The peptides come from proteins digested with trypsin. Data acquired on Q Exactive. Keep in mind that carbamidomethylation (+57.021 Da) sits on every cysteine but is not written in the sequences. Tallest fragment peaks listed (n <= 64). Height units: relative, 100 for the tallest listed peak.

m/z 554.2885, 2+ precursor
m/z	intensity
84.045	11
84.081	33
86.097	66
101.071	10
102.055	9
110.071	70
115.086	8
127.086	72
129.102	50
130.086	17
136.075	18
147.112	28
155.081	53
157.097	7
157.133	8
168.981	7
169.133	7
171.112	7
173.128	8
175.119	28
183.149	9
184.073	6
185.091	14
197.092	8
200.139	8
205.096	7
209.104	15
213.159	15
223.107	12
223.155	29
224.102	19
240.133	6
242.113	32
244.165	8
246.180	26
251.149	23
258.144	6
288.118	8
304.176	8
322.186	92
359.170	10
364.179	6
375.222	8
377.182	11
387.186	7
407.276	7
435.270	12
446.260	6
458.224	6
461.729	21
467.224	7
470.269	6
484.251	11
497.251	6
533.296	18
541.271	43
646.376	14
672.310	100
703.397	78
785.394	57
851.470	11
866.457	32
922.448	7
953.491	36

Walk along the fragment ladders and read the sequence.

From precursor m/z 554.2885 and charge 2+, the neutral mass comes to 1106.562 Da.

The y ladder begins at 19.018 (water plus a proton) and is read from the C-terminus:
y1 147.112: +128.094 = K
y2 246.180: +99.068 = V
y3 375.222: +129.042 = E
y4 446.260: +71.038 = A
y5 533.296: +87.036 = S
y6 646.376: +113.080 = L/I
y7 703.397: +57.021 = G
y8 866.457: +163.060 = Y
y9 953.491: +87.034 = S
Going from the last y ion to the whole peptide (MH+): 154.08 = perhaps G + P (order unknown)

Beginning at a proton (1.007), read the b ions from the N-terminus:
b2 155.081: +154.074 = perhaps G + P (order unknown)
b3 242.113: +87.032 = S

From these steps alone: (154.074 Da)SYGLSAEVK. Each L may be isoleucine.

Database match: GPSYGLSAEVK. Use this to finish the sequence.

Gap 154.074 -> GP (154.074)
Its calculated mass is 1106.561 Da, and the precursor gives 1106.562.

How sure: confident
What each peak is: immonium E-H2O (84.05); immonium K-NH3 (84.08); immonium L/I (86.10); immonium E (102.06); a2 (127.09); y1-H2O (129.10); y1-NH3 (130.09); immonium Y (136.08); y1 (147.11); b2 (155.08); b3-H2O (224.10); b3 (242.11); y2 (246.18); y5-H2O++ (258.14); int. SAE (288.12); y3 (375.22); int. SAEV (387.19); y4 (446.26); y5 (533.30); y6 (646.38); y7 (703.40); y8 (866.46); y9 (953.49)